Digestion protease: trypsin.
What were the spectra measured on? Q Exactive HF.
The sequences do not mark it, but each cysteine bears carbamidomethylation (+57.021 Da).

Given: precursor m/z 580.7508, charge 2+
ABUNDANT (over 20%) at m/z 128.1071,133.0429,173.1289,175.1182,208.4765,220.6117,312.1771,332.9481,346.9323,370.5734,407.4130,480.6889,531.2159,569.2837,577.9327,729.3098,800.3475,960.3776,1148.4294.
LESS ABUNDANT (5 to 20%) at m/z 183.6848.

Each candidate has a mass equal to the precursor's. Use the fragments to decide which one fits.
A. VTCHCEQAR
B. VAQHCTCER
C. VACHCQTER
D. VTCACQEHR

Answer: D, VTCACQEHR. b and y ions matched in the spectrum: 5 for A, 2 for B, 2 for C and 8 for D.

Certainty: confident
Ion assignments: {"175.1182": "y1", "312.1771": "y2", "569.2837": "y4", "729.3098": "y5", "800.3475": "y6", "960.3776": "y7", "480.6889": "y7^2", "531.2159": "y8^2", "173.1289": "a2", "133.0429": "Imm-C(cam)"}